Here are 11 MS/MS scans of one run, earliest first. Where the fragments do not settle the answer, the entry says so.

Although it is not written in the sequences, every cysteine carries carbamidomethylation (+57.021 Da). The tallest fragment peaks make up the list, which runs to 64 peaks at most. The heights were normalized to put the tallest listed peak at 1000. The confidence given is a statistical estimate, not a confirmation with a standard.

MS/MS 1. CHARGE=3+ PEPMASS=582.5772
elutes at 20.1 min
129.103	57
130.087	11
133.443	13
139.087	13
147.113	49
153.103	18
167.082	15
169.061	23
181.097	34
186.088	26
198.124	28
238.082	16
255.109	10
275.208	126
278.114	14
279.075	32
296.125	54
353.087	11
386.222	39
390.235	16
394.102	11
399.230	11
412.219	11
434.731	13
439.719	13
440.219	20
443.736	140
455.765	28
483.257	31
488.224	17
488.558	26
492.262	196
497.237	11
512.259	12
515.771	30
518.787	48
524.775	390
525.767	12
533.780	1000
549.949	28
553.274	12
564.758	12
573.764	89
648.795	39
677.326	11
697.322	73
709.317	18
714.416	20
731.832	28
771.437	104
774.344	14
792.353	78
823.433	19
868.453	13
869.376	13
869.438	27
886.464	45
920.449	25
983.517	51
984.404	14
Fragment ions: y(13) 2+ at 697.322; y(12) 2+ at 648.795; y(14)-H3PO4 2+ at 731.832; b(2) at 186.088; b(2)-NH3 at 169.061; y(9) at 984.404; y(8) at 869.376; y(4) at 553.274; b(3) at 353.087; b(3)-H3PO4 at 255.109
Candidates:
1) GQS(+79.97)PPSKDGSGDYQSR (90%)
Modified residues: phosphorylation on S3

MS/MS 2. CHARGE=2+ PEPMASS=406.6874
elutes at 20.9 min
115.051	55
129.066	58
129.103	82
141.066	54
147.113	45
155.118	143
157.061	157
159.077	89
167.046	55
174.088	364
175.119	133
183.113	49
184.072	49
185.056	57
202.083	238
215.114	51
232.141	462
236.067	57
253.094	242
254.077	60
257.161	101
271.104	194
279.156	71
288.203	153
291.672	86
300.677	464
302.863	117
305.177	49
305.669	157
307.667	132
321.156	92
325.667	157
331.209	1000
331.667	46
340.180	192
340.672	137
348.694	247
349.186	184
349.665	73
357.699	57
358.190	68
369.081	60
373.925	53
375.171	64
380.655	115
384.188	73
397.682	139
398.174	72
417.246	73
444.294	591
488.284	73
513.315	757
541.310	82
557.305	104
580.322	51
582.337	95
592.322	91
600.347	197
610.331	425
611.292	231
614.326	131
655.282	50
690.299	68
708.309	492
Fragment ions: y(3) at 331.209; y(5)-H3PO4 at 513.315; y(4) at 444.294; y(6)-H3PO4 2+ at 300.677; y(2) at 232.141; a(2) at 174.088; b(2) at 202.083; y(5) at 611.292; y(6)-H3PO4 at 600.347; b(3)-H3PO4 at 271.104; precursor-H2O 2+ at 397.682; y(1) at 175.119; y(5)-H3PO4 2+ at 257.161; b(4)-H3PO4 at 384.188; y(6) 2+ at 349.665; precursor-NH3 2+ at 398.174; b(3) at 369.081; precursor-H3PO4 2+ at 357.699; b(2)-NH3 at 185.056; y(2)-NH3 at 215.114; b(2)-H2O at 184.072
Candidates:
1) NSS(+79.97)IVGR (99%)
Modified residues: phosphorylation on S3

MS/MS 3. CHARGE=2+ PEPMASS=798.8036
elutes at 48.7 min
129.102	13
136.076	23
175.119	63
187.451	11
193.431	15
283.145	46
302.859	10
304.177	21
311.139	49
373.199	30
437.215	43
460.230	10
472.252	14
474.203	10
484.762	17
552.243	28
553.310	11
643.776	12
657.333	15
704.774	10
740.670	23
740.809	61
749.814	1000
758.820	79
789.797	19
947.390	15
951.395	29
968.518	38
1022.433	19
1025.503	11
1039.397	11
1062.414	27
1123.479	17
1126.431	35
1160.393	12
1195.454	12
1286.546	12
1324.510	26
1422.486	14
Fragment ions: precursor-H3PO4 2+ at 749.814; y(1) at 175.119; y(3) at 437.215; y(10) at 1126.431; b(3)-H3PO4 at 373.199; y(4) at 552.243; b(10)-H3PO4 at 1062.414; b(12)-H3PO4 at 1324.510; b(2) at 304.177; precursor-H2O 2+ at 789.797; b(9)-H3PO4 at 947.390; b(12) at 1422.486; b(10) at 1160.393; y(11)-H3PO4 at 1195.454; y(9) at 1039.397; b(4)-H3PO4 at 460.230
Candidates:
1) RFS(+79.97)SGGEEDDFDR (95%)
Modified residues: phosphorylation on S3

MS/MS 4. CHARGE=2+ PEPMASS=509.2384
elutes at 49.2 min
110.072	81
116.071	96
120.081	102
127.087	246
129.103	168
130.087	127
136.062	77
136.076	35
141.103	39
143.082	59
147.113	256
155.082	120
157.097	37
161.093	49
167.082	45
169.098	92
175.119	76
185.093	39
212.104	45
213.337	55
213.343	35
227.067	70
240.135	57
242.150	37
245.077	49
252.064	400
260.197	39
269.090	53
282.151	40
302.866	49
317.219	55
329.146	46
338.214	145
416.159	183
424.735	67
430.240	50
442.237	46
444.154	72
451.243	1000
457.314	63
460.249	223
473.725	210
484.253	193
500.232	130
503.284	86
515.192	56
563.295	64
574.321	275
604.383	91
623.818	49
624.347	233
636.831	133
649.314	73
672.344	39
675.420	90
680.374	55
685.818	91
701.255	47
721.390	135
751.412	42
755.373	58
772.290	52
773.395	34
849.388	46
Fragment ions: y(1) at 147.113; y(1)-H2O at 129.103; precursor-H2O 2+ at 500.232; y(1)-NH3 at 130.087; y(5) at 503.284; b(4) at 515.192; y(3) at 317.219; b(7) at 772.290; b(6) at 701.255
Candidates:
1) (-17.03)-QCKDGEAVK (90%)
Modified residues: cyclisation to pyroglutamate on the N-terminus

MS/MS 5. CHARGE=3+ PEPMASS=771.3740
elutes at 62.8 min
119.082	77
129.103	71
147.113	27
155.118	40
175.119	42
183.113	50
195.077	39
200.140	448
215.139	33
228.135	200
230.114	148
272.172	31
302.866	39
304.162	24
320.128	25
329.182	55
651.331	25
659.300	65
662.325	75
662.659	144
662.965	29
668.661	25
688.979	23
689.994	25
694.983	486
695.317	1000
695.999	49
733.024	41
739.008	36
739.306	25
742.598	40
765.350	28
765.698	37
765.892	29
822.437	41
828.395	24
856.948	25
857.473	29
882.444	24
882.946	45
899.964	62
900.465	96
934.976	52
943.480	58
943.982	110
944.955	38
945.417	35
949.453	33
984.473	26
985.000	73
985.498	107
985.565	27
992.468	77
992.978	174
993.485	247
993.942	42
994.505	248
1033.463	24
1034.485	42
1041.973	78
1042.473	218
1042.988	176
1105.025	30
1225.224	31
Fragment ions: a(2) at 200.140; y(17) 2+ M+2 at 993.485; b(2) at 228.135; y(18) 2+ at 1042.988; y(17) 2+ M+1 at 992.978; y(17)-H3PO4 2+ M+1 at 943.982; y(16)-H3PO4 2+ M+1 at 900.465; y(17) 2+ at 992.468; y(1)-H2O at 129.103; y(16)-H3PO4 2+ at 899.964; y(17)-H3PO4 2+ at 943.480; b(3) at 329.182; y(18)-NH3 2+ at 1034.485; precursor-NH3 3+ at 765.698; y(7) at 857.473; y(8) at 985.565; y(1) at 147.113
Candidates:
1) NLTSSSLNDIS(+79.97)DKPEKDQLK (50%)
2) NLTSSS(+79.97)LNDISDKPEKDQLK (20%)
3) NLTSS(+79.97)SLNDISDKPEKDQLK (20%)
The site of the modification is ambiguous.

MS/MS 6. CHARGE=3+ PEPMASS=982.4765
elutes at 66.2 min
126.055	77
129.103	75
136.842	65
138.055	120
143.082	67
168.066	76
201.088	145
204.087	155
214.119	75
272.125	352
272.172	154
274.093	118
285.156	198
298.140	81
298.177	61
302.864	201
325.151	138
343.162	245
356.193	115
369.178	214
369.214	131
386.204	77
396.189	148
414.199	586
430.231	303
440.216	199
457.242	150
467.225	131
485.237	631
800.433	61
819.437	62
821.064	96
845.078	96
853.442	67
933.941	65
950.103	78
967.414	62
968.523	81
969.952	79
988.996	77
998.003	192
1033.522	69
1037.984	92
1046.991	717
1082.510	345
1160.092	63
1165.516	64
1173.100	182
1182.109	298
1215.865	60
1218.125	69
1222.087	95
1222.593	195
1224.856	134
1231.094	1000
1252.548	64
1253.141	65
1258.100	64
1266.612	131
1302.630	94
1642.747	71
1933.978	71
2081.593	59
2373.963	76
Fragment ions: y(25) 2+ at 1231.094; y(21) 2+ at 1046.991; b(6) at 485.237; b(5) at 414.199; b(3) at 272.125; y(22) 2+ at 1082.510; y(4) at 430.231; y(25)-H3PO4 2+ at 1182.109; b(4) at 343.162; int. AAAA at 285.156; y(25)-H2O 2+ M+1 at 1222.593; y(21)-H3PO4 2+ at 998.003; a(6) at 457.242; b(5)-H2O at 396.189; b(2) at 201.088; b(4)-H2O at 325.151; b(6)-H2O at 467.225; int. APTV at 369.214; y(26) 2+ at 1266.612; y(25)-H2O 2+ at 1222.087; y(21)-H2O 2+ at 1037.984; y(19) 2+ at 969.952; a(5) at 386.204; int. AAA at 214.119; y(1)-H2O at 129.103; y(16) at 1642.747; y(22)-H3PO4 2+ at 1033.522; int. AA at 143.082; b(10) at 853.442; y(27)-H3PO4 2+ at 1253.141; y(26)-NH3 2+ at 1258.100; y(12) at 1252.548; y(11) at 1165.516; y(9) at 967.414; int. PTV at 298.177
Candidates:
1) AEAAAAPTVAPGPAQPGHVSPTPATTS(+79.97)PGEK (65%)
2) AEAAAAPTVAPGPAQPGHVSPTPATT(+79.97)SPGEK (10%)
3) AEAAAAPTVAPGPAQPGHVSPTPAT(+79.97)TSPGEK (10%)
The site of the modification is ambiguous.

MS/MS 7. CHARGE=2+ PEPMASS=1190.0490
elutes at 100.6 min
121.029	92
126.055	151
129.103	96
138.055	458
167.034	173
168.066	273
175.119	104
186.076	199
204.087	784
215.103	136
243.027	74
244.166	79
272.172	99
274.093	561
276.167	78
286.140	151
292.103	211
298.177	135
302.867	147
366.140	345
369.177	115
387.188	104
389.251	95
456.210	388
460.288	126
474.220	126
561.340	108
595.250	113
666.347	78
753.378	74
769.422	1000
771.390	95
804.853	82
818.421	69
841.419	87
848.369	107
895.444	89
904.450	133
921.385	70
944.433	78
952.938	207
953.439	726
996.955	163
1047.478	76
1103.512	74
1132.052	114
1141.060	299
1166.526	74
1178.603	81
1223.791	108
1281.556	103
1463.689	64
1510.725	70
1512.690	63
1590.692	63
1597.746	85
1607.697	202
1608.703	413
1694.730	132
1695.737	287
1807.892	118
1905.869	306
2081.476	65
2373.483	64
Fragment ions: precursor-H3PO4 2+ at 1141.060; y(5) at 595.250; b(6) at 561.340; y(1)-H2O at 129.103; b(12)-H3PO4 at 1178.603; y(2) at 244.166; y(11) at 1103.512; b(8) at 818.421; y(15)-H3PO4 at 1463.689
Candidates:
1) VPPAPVPCPPPS(+79.97)PGPSAVPS(+79.97)SPK (30%)
2) VPPAPVPCPPPS(+79.97)PGPSAVPSS(+79.97)PK (25%)
The site of the modification is ambiguous.

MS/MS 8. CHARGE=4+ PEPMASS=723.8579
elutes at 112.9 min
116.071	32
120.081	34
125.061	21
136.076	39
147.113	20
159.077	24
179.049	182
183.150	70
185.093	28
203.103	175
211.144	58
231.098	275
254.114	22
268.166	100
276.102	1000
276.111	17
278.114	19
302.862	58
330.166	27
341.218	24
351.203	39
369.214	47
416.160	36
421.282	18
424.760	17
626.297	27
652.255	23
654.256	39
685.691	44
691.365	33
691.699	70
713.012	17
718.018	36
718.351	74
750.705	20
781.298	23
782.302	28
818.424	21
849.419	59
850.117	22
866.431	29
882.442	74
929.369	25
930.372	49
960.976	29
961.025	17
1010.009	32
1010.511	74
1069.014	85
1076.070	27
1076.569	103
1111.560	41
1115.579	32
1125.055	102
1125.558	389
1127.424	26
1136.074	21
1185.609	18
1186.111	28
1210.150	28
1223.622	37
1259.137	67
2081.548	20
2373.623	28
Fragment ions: y(2) at 276.102; b(2) at 231.098; y(1) at 179.049; a(2) at 203.103; b(19) 2+ at 1125.055; int. PLG at 268.166; int. PL-CO at 183.150; int. PL at 211.144; int. PLGT at 369.214; imm Y at 136.076; y(4)-H2O at 416.160; imm F at 120.081; b(3) at 330.166; b(19)-H3PO4 2+ at 1076.070; y(6)-H2O at 626.297; int. GT at 159.077; int. PPLL at 421.282
Candidates:
1) TEVSSSIYFHKPRES(+79.97)PPLLPLGTPC (25%)
2) TEVS(+79.97)SSIYFHKPRESPPLLPLGTPC (10%)
3) TEVSSS(+79.97)IYFHKPRESPPLLPLGTPC (10%)
4) TEVSS(+79.97)SIYFHKPRESPPLLPLGTPC (10%)
The site of the modification is ambiguous.

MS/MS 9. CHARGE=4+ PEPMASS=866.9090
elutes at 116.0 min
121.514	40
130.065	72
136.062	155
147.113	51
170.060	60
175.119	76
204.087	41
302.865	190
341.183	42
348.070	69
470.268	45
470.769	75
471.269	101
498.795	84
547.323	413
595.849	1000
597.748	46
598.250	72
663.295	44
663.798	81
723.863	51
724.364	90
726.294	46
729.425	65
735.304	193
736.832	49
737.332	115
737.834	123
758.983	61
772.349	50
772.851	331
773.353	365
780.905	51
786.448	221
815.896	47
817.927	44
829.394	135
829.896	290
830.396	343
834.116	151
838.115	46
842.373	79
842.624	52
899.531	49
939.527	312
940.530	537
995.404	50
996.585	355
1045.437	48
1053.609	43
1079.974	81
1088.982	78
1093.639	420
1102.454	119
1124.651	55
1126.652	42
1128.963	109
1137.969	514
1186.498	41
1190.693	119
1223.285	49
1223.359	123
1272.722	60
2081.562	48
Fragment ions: y(12) 2+ at 595.849; b(20) 2+ at 1137.969; y(11) at 1093.639; y(11) 2+ at 547.323; y(10) at 996.585; y(8) at 786.448; b(19) 3+ at 735.304; b(19) 2+ at 1102.454; y(12) at 1190.693; b(20)-H2O 2+ at 1128.963; y(10) 2+ at 498.795; b(20)-H3PO4 2+ at 1088.982; y(1) at 175.119; y(7) at 729.425; b(20) 3+ at 758.983; b(17) 2+ at 995.404; y(9) at 899.531; b(21) 2+ at 1186.498
Candidates:
1) S(+79.97)PSSPIHEEDEEKLSEDVDAPPPLGGAELALR (40%)
2) SPSS(+79.97)PIHEEDEEKLSEDVDAPPPLGGAELALR (35%)
3) SPS(+79.97)SPIHEEDEEKLSEDVDAPPPLGGAELALR (10%)
The site of the modification is ambiguous.

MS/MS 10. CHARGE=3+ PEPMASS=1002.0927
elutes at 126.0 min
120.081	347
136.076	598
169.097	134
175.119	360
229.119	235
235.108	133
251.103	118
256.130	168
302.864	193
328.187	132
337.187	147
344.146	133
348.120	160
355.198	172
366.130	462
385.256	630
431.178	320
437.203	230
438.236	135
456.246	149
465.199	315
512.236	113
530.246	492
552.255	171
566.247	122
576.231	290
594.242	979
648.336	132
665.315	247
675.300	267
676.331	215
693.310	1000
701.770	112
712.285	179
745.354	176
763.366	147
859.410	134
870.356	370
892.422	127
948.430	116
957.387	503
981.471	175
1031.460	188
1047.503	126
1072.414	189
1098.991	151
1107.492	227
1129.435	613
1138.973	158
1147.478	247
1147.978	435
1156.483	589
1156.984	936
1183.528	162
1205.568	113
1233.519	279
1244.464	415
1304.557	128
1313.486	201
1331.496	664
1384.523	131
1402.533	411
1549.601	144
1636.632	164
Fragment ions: b(6) at 693.310; b(5) at 594.242; y(22) 2+ M+1 at 1156.984; y(12) at 1331.496; y(3) at 385.256; y(10) at 1129.435; imm Y at 136.076; y(22) 2+ at 1156.483; y(8) at 957.387; b(3) at 366.130; y(22)-NH3 2+ at 1147.978; y(11) at 1244.464; y(13) at 1402.533; y(7) at 870.356; y(1) at 175.119; imm F at 120.081; int. SDVE at 431.178; b(4) at 465.199; b(5)-H2O at 576.231; y(12)-H3PO4 at 1233.519; b(6)-H2O at 675.300; y(22)-H2O 2+ at 1147.478; a(6) at 665.315; int. VE at 229.119; a(4) at 437.203; y(22)-H3PO4 2+ at 1107.492; y(12)-H2O at 1313.486; y(9) at 1072.414; y(10)-H3PO4 at 1031.460; y(5) at 712.285; int. VPAS at 355.198; y(4) at 552.255; int. PAS at 256.130; y(15) at 1636.632; b(3)-H2O at 348.120; int. PASVT at 456.246; y(14) at 1549.601; int. PA at 169.097; y(8)-H3PO4 at 859.410; int. DVE at 344.146; int. SF at 235.108; int. VEV at 328.187; y(13)-H2O at 1384.523; y(13)-H3PO4 at 1304.557; b(10) at 1047.503; a(5) at 566.247; b(2) at 251.103; b(9) at 948.430; b(12) at 1205.568; y(13) 2+ at 701.770
Candidates:
1) YSDVEVPASVTGYSFASDGDSGTCS(+79.97)PLR (99%)
Modified residues: phosphorylation on S25

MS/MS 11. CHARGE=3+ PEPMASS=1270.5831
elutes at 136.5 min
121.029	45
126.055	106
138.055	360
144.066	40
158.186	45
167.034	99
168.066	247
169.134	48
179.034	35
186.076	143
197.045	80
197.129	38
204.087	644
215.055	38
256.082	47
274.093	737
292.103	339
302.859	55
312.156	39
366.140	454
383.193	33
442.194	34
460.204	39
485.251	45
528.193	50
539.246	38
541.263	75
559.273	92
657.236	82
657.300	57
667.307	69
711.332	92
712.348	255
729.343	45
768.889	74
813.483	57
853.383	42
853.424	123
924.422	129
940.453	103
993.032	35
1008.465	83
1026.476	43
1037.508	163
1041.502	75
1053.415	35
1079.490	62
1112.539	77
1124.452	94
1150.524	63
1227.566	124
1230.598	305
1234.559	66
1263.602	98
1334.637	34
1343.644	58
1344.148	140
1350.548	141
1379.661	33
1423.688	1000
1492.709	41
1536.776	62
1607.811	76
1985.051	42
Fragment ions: y(13) at 1423.688; y(22) 2+ at 1230.598; y(13) 2+ at 712.348; b(13) at 1350.548; y(24) 2+ M+1 at 1344.148; y(11) at 1227.566; y(7) at 853.424; y(8) at 940.453; b(11) at 1124.452; b(6) at 559.273; y(10) at 1112.539; y(15) at 1607.811; b(6)-H2O at 541.263; y(9) at 1041.502; y(14) 2+ at 768.889; int. PPSQEQ at 667.307; y(14) at 1536.776; y(24) 2+ at 1343.644; y(5) at 657.300; b(8)-H3PO4 at 729.343; y(3) at 485.251; b(11)-H3PO4 at 1026.476; int. PVD at 312.156; b(5) at 460.204; int. PPSQE at 539.246; b(10) at 1053.415; b(5)-H2O at 442.194; y(24)-H2O 2+ at 1334.637; int. PVDA at 383.193
Candidates:
1) EASTAVST(+79.97)PEAPEPPSQEQWAIPVDATSPVGDFYR (45%)
2) EASTAVS(+79.97)TPEAPEPPSQEQWAIPVDATSPVGDFYR (45%)
The site of the modification is ambiguous.

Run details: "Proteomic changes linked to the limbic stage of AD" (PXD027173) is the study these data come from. The sample derives from Homo sapiens. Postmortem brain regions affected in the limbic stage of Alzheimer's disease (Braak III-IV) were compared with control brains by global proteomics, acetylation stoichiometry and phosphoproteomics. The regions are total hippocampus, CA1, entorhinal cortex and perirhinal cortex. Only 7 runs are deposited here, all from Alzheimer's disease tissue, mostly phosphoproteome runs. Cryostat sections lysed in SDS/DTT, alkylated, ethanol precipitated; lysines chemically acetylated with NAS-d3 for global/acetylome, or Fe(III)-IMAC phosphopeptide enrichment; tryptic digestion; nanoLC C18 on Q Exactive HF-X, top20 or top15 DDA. The sample: material: brain tissue, entorhinal cortex; clinical group: Alzheimer's disease (Braak stage III-IV); extract: Fe(III)-IMAC phosphopeptide enrichment. Proteins were subjected to digestion with trypsin. Fragmentation type: HCD.